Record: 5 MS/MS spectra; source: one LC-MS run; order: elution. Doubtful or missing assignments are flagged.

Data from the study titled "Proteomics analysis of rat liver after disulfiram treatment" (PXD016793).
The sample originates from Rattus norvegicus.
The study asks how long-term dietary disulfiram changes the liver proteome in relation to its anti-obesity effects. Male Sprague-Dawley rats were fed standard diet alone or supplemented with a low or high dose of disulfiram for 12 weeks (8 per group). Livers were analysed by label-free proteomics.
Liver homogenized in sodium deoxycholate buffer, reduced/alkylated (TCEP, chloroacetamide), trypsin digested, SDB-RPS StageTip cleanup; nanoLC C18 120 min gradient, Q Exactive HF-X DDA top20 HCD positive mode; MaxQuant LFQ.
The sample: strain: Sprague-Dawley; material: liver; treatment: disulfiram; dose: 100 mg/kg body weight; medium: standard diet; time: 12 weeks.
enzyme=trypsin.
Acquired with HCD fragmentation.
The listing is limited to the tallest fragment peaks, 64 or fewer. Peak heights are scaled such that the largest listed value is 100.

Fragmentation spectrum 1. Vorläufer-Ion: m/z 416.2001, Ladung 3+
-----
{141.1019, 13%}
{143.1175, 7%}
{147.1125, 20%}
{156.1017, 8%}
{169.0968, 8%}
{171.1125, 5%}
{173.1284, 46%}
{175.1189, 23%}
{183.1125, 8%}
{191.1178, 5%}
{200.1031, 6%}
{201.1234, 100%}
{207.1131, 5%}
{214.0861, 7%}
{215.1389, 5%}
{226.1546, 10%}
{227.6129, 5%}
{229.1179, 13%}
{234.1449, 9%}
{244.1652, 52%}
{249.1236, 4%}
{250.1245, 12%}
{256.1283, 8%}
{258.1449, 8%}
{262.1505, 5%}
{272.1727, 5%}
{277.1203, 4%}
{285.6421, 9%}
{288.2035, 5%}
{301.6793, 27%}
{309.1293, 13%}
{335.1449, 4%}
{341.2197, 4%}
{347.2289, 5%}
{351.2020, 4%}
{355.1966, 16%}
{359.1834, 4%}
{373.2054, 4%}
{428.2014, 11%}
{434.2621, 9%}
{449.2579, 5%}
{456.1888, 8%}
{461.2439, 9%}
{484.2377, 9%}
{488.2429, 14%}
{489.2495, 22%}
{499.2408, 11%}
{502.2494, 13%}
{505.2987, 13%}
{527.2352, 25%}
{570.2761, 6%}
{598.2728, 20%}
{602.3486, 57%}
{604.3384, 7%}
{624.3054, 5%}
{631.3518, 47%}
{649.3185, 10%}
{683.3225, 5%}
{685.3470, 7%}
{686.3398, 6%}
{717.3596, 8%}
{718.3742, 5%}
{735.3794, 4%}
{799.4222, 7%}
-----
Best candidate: GGH[Carbamidomethyl]FAAFEEPK
ID confidence: 50%
Close rivals: [Carbamidomethyl]-GGHFAAFEEPK, 20%
Observed mass: 1245.578 Da
Annotation under the best match:
-----
{141.1019, 13%} [n/a]
{143.1175, 7%} [n/a]
{147.1125, 20%} [y1+]
{156.1017, 8%} [n/a]
{169.0968, 8%} [n/a]
{171.1125, 5%} [n/a]
{173.1284, 46%} [n/a]
{175.1189, 23%} [n/a]
{183.1125, 8%} [n/a]
{191.1178, 5%} [n/a]
{200.1031, 6%} [n/a]
{201.1234, 100%} [n/a]
{207.1131, 5%} [n/a]
{214.0861, 7%} [n/a]
{215.1389, 5%} [n/a]
{226.1546, 10%} [y2-H2O+]
{227.6129, 5%} [n/a]
{229.1179, 13%} [n/a]
{234.1449, 9%} [n/a]
{244.1652, 52%} [y2+]
{249.1236, 4%} [n/a]
{250.1245, 12%} [n/a]
{256.1283, 8%} [n/a]
{258.1449, 8%} [n/a]
{262.1505, 5%} [n/a]
{272.1727, 5%} [n/a]
{277.1203, 4%} [n/a]
{285.6421, 9%} [n/a]
{288.2035, 5%} [n/a]
{301.6793, 27%} [n/a]
{309.1293, 13%} [b3+]
{335.1449, 4%} [n/a]
{341.2197, 4%} [n/a]
{347.2289, 5%} [n/a]
{351.2020, 4%} [n/a]
{355.1966, 16%} [y3-H2O+]
{359.1834, 4%} [n/a]
{373.2054, 4%} [y3+]
{428.2014, 11%} [n/a]
{434.2621, 9%} [n/a]
{449.2579, 5%} [n/a]
{456.1888, 8%} [n/a]
{461.2439, 9%} [n/a]
{484.2377, 9%} [y4-H2O+]
{488.2429, 14%} [n/a]
{489.2495, 22%} [n/a]
{499.2408, 11%} [a5+]
{502.2494, 13%} [y4+]
{505.2987, 13%} [n/a]
{527.2352, 25%} [b5+]
{570.2761, 6%} [a6+]
{598.2728, 20%} [b6+]
{602.3486, 57%} [n/a]
{604.3384, 7%} [n/a]
{624.3054, 5%} [n/a]
{631.3518, 47%} [n/a]
{649.3185, 10%} [y5+]
{683.3225, 5%} [n/a]
{685.3470, 7%} [n/a]
{686.3398, 6%} [n/a]
{717.3596, 8%} [n/a]
{718.3742, 5%} [n/a]
{735.3794, 4%} [n/a]
{799.4222, 7%} [n/a]
-----

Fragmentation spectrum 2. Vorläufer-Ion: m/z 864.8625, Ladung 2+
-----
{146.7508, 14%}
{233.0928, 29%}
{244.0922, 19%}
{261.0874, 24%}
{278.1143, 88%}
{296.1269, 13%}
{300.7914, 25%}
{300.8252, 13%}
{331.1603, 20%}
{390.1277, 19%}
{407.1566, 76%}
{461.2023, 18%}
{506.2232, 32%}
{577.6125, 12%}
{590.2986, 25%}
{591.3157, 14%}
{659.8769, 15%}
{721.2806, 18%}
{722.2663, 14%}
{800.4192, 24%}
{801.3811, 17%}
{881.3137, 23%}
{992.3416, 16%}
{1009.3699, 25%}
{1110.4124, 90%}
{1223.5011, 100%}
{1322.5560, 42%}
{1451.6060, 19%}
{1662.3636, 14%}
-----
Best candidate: YNEVLTQC[Carbamidomethyl]C[Carbamidomethyl]TESD[Dehydrated]K
ID confidence: 60%
Close rivals: YNEVLTQC[Carbamidomethyl]C[Carbamidomethyl]TES[Dehydrated]DK, 25%
Taxon: Rattus norvegicus
Observed mass: 1727.710 Da
Annotation under the best match:
-----
{146.7508, 14%} [n/a]
{233.0928, 29%} [n/a]
{244.0922, 19%} [internal-NE]
{261.0874, 24%} [b2-NH3+]
{278.1143, 88%} [b2+]
{296.1269, 13%} [n/a]
{300.7914, 25%} [n/a]
{300.8252, 13%} [n/a]
{331.1603, 20%} [y3+]
{390.1277, 19%} [b3-NH3+]
{407.1566, 76%} [b3+]
{461.2023, 18%} [n/a]
{506.2232, 32%} [b4+]
{577.6125, 12%} [n/a]
{590.2986, 25%} [n/a]
{591.3157, 14%} [n/a]
{659.8769, 15%} [n/a]
{721.2806, 18%} [y6+]
{722.2663, 14%} [n/a]
{800.4192, 24%} [n/a]
{801.3811, 17%} [n/a]
{881.3137, 23%} [y7+]
{992.3416, 16%} [y8-NH3+]
{1009.3699, 25%} [y8+]
{1110.4124, 90%} [y9+]
{1223.5011, 100%} [y10+]
{1322.5560, 42%} [y11+]
{1451.6060, 19%} [y12+]
{1662.3636, 14%} [n/a]
-----

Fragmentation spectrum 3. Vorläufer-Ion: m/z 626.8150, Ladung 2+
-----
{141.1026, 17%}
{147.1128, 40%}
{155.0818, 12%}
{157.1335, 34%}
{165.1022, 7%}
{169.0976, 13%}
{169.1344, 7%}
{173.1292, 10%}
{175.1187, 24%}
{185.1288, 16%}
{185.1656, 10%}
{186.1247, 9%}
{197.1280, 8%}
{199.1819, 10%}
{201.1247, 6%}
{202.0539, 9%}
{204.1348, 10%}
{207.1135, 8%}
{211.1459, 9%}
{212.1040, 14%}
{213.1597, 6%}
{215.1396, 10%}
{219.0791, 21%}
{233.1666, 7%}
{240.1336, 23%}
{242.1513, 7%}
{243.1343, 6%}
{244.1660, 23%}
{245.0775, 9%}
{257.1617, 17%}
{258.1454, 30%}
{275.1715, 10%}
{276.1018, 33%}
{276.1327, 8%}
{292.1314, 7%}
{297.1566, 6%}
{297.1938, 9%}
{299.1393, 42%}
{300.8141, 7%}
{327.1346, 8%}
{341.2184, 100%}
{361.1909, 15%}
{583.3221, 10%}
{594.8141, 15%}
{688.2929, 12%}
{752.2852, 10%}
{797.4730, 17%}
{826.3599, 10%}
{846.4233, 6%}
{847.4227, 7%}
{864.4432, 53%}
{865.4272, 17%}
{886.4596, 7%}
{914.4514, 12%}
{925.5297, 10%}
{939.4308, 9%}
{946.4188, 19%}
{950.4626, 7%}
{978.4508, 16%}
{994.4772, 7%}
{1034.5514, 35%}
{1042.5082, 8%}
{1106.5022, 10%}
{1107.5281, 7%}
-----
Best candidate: AM[Oxidation]GLPEDLIQK plus a sodium ion in place of a proton (+21.982 Da), site not determined
ID confidence: 90%
Close rivals: none
Taxon: Rattus norvegicus
Observed mass: 1251.615 Da
Annotation:
-----
{141.1026, 17%} [n/a]
{147.1128, 40%} [y1+]
{155.0818, 12%} [b2-CH4SO+]
{157.1335, 34%} [n/a]
{165.1022, 7%} [n/a]
{169.0976, 13%} [n/a]
{169.1344, 7%} [n/a]
{173.1292, 10%} [n/a]
{175.1187, 24%} [n/a]
{185.1288, 16%} [n/a]
{185.1656, 10%} [n/a]
{186.1247, 9%} [n/a]
{197.1280, 8%} [n/a]
{199.1819, 10%} [n/a]
{201.1247, 6%} [n/a]
{202.0539, 9%} [n/a]
{204.1348, 10%} [n/a]
{207.1135, 8%} [n/a]
{211.1459, 9%} [n/a]
{212.1040, 14%} [b3-CH4SO+]
{213.1597, 6%} [n/a]
{215.1396, 10%} [n/a]
{219.0791, 21%} [b2+]
{233.1666, 7%} [n/a]
{240.1336, 23%} [n/a]
{242.1513, 7%} [n/a]
{243.1343, 6%} [n/a]
{244.1660, 23%} [n/a]
{245.0775, 9%} [n/a]
{257.1617, 17%} [y2-H2O+]
{258.1454, 30%} [y2-NH3+]
{275.1715, 10%} [y2+]
{276.1018, 33%} [b3+]
{276.1327, 8%} [n/a]
{292.1314, 7%} [n/a]
{297.1566, 6%} [n/a]
{297.1938, 9%} [n/a]
{299.1393, 42%} [n/a]
{300.8141, 7%} [n/a]
{327.1346, 8%} [n/a]
{341.2184, 100%} [n/a]
{361.1909, 15%} [n/a]
{583.3221, 10%} [n/a]
{594.8141, 15%} [precursor-CH4SO++]
{688.2929, 12%} [b7-CH4SO+]
{752.2852, 10%} [b7+]
{797.4730, 17%} [n/a]
{826.3599, 10%} [n/a]
{846.4233, 6%} [y7-H2O+]
{847.4227, 7%} [y7-NH3+]
{864.4432, 53%} [y7+]
{865.4272, 17%} [n/a]
{886.4596, 7%} [n/a]
{914.4514, 12%} [n/a]
{925.5297, 10%} [n/a]
{939.4308, 9%} [n/a]
{946.4188, 19%} [n/a]
{950.4626, 7%} [a9+]
{978.4508, 16%} [b9+]
{994.4772, 7%} [n/a]
{1034.5514, 35%} [y9+]
{1042.5082, 8%} [n/a]
{1106.5022, 10%} [b10+]
{1107.5281, 7%} [n/a]
-----

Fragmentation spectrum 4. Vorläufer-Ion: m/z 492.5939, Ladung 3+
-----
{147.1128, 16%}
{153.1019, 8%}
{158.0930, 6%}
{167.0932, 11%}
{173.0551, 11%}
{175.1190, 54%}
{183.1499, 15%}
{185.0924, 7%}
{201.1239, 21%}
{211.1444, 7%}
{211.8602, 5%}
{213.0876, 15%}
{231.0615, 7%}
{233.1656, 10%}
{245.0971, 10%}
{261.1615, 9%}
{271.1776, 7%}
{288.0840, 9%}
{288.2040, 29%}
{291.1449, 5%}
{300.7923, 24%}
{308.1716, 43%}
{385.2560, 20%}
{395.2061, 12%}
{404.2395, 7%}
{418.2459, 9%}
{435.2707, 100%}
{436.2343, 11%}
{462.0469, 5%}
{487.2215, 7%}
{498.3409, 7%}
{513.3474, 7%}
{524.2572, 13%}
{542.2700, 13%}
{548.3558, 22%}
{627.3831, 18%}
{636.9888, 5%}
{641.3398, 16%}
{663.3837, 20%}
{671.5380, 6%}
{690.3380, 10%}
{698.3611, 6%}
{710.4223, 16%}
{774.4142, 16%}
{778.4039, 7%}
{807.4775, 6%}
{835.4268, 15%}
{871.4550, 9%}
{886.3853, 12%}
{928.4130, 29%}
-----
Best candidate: [Carbamidomethyl]-LHSFVGDDIFLR
ID confidence: 50%
Close rivals: LH[Carbamidomethyl]SFVGDDIFLR, 25%
Observed mass: 1474.760 Da
Annotation under the best match:
-----
{147.1128, 16%} [n/a]
{153.1019, 8%} [n/a]
{158.0930, 6%} [y1-NH3+]
{167.0932, 11%} [n/a]
{173.0551, 11%} [internal-GD]
{175.1190, 54%} [y1+]
{183.1499, 15%} [n/a]
{185.0924, 7%} [n/a]
{201.1239, 21%} [n/a]
{211.1444, 7%} [n/a]
{211.8602, 5%} [n/a]
{213.0876, 15%} [n/a]
{231.0615, 7%} [internal-DD]
{233.1656, 10%} [internal-IF-CO]
{245.0971, 10%} [n/a]
{261.1615, 9%} [internal-IF]
{271.1776, 7%} [y2-NH3+]
{288.0840, 9%} [internal-GDD]
{288.2040, 29%} [y2+]
{291.1449, 5%} [n/a]
{300.7923, 24%} [n/a]
{308.1716, 43%} [b2+]
{385.2560, 20%} [n/a]
{395.2061, 12%} [b3+]
{404.2395, 7%} [n/a]
{418.2459, 9%} [y3-NH3+]
{435.2707, 100%} [y3+]
{436.2343, 11%} [n/a]
{462.0469, 5%} [n/a]
{487.2215, 7%} [n/a]
{498.3409, 7%} [n/a]
{513.3474, 7%} [n/a]
{524.2572, 13%} [b4-H2O+]
{542.2700, 13%} [b4+]
{548.3558, 22%} [y4+]
{627.3831, 18%} [n/a]
{636.9888, 5%} [n/a]
{641.3398, 16%} [b5+]
{663.3837, 20%} [y5+]
{671.5380, 6%} [n/a]
{690.3380, 10%} [n/a]
{698.3611, 6%} [b6+]
{710.4223, 16%} [n/a]
{774.4142, 16%} [n/a]
{778.4039, 7%} [y6+]
{807.4775, 6%} [n/a]
{835.4268, 15%} [y7+]
{871.4550, 9%} [n/a]
{886.3853, 12%} [n/a]
{928.4130, 29%} [b8+]
-----

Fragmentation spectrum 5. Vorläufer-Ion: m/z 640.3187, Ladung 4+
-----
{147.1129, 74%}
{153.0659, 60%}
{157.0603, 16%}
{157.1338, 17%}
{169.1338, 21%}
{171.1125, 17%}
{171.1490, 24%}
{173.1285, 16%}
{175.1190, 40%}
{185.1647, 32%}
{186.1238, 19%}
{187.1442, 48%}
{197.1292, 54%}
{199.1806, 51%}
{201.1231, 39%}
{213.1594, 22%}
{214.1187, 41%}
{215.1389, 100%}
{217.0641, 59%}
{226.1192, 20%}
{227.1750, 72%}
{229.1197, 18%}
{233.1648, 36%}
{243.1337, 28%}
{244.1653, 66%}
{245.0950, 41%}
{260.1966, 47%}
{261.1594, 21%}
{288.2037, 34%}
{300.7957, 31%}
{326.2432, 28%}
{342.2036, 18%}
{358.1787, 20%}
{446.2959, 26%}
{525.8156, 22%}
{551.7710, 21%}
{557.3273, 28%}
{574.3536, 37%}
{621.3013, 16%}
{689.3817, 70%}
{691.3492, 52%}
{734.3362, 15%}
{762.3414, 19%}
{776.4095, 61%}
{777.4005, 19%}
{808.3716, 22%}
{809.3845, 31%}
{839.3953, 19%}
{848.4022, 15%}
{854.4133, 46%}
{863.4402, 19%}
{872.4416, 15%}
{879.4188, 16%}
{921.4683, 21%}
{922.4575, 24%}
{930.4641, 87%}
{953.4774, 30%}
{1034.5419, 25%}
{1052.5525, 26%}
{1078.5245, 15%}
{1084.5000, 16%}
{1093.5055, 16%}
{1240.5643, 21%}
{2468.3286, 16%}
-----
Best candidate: EIVNVGHSFHVVFDDSSN[Deamidated]QSVLK
ID confidence: 95%
Close rivals: none
PTMs: deamidation on N18
Intensity explained: 29%
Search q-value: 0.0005
Taxon: Rattus norvegicus
Observed mass: 2557.246 Da
Annotation:
-----
{147.1129, 74%} [y1+]
{153.0659, 60%} [n/a]
{157.0603, 16%} [n/a]
{157.1338, 17%} [n/a]
{169.1338, 21%} [n/a]
{171.1125, 17%} [n/a]
{171.1490, 24%} [n/a]
{173.1285, 16%} [n/a]
{175.1190, 40%} [n/a]
{185.1647, 32%} [n/a]
{186.1238, 19%} [n/a]
{187.1442, 48%} [n/a]
{197.1292, 54%} [n/a]
{199.1806, 51%} [n/a]
{201.1231, 39%} [n/a]
{213.1594, 22%} [n/a]
{214.1187, 41%} [n/a]
{215.1389, 100%} [a2+]
{217.0641, 59%} [n/a]
{226.1192, 20%} [n/a]
{227.1750, 72%} [n/a]
{229.1197, 18%} [n/a]
{233.1648, 36%} [n/a]
{243.1337, 28%} [b2+]
{244.1653, 66%} [n/a]
{245.0950, 41%} [n/a]
{260.1966, 47%} [y2+]
{261.1594, 21%} [n/a]
{288.2037, 34%} [n/a]
{300.7957, 31%} [n/a]
{326.2432, 28%} [n/a]
{342.2036, 18%} [b3+]
{358.1787, 20%} [n/a]
{446.2959, 26%} [y4+]
{525.8156, 22%} [n/a]
{551.7710, 21%} [b10-H2O++]
{557.3273, 28%} [y5-NH3+]
{574.3536, 37%} [y5+]
{621.3013, 16%} [n/a]
{689.3817, 70%} [y6+]
{691.3492, 52%} [n/a]
{734.3362, 15%} [n/a]
{762.3414, 19%} [n/a]
{776.4095, 61%} [y7+]
{777.4005, 19%} [n/a]
{808.3716, 22%} [n/a]
{809.3845, 31%} [n/a]
{839.3953, 19%} [b15-H2O++]
{848.4022, 15%} [b15++]
{854.4133, 46%} [n/a]
{863.4402, 19%} [y8+]
{872.4416, 15%} [n/a]
{879.4188, 16%} [n/a]
{921.4683, 21%} [n/a]
{922.4575, 24%} [n/a]
{930.4641, 87%} [n/a]
{953.4774, 30%} [n/a]
{1034.5419, 25%} [n/a]
{1052.5525, 26%} [n/a]
{1078.5245, 15%} [n/a]
{1084.5000, 16%} [n/a]
{1093.5055, 16%} [y10+]
{1240.5643, 21%} [y11+]
{2468.3286, 16%} [n/a]
-----